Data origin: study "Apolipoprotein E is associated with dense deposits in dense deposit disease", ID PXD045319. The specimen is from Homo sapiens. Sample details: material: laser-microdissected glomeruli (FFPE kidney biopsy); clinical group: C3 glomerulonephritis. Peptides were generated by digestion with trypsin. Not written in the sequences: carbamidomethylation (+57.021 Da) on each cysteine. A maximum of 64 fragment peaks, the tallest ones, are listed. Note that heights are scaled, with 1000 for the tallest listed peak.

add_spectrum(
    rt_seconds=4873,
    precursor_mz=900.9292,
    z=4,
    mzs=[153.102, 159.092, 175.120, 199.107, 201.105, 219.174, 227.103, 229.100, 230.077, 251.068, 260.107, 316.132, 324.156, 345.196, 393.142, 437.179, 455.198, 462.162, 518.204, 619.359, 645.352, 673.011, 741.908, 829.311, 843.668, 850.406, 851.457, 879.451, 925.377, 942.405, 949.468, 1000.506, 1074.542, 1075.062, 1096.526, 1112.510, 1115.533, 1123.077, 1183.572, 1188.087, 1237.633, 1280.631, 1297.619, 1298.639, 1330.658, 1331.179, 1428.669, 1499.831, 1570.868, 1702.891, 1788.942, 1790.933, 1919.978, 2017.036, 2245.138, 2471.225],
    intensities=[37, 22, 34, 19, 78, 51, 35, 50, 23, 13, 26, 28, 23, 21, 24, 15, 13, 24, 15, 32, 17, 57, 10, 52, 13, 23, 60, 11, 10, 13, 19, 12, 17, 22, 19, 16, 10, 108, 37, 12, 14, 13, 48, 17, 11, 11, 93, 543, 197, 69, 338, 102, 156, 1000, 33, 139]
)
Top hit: NDYSYWLSTPEPMPMSMAPITGENIRPFISR, probability 0.99
Chemical formula: C161H242N40O48S3 | Monoisotopic mass: 3599.6887 Da | Mass error: -0.3 ppm | Precursor neutral mass: 3599.688 Da | Order not shown by the fragments: N1-D2, S4-W6, S8-T9, P10-E11, P19-I20, T21-R26, P27-S30
Fragment matches: 159.092 (immonium W), 175.120 (y1), 199.107 (TP internal), 201.105 (PM-CO internal), 227.103 (PE internal), 229.100 (PM internal), 230.077 (b2), 316.132 (PMS internal), 324.156 (PEP internal), 393.142 (b3), 437.179 (SYW internal), 455.198 (PEPM internal), 462.162 (b4-H2O), 619.359 (y5), 645.352 (y11^2), 673.011 (y18^3), 741.908 (y13-NH3^2), 829.311 (b6), 843.668 (y29^4), 851.457 (y15^2), 925.377 (b7-NH3), 942.405 (b7), 1000.506 (y18-NH3^2), 1074.542 (y19^2), 1123.077 (y20^2), 1499.831 (y13), 1570.868 (y14), 1788.942 (y16), 1919.978 (y17), 2017.036 (y18), 2245.138 (y20), 2471.225 (y22)